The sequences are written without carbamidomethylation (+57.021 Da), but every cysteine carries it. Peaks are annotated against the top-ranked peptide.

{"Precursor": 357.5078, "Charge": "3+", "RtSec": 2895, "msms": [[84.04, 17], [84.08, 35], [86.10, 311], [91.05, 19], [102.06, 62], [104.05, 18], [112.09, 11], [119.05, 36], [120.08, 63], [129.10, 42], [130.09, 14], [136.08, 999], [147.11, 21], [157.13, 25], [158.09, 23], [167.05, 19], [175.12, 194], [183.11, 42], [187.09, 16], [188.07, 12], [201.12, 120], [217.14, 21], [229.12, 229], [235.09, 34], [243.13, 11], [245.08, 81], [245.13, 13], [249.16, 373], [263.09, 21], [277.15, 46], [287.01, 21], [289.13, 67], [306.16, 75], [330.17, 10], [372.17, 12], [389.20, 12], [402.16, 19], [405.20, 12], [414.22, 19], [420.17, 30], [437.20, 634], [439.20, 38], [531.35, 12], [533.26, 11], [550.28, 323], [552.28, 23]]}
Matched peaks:
175.12 y(1)+
405.20 y(6)++
158.09 y(1)-NH3+
84.08 imm(K-NH3)
104.05 imm(M)
112.09 imm(R-NH3)
120.08 imm(F)
Proposed peptide: FNPFDM[+15.9949]KR - very likely
Theoretical neutral mass: 1069.5015 Da; Bonds covered: 2 of 7; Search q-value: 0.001; Species: Segatella baroniae; Residues whose order the peaks leave open: F1-N2, P3-K7

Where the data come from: The specimen is from Segatella baroniae B14. The sample: strain: B14; material: cells; medium: M2-B. Digestion was done with trypsin. These are HCD spectra acquired on Q Exactive HF.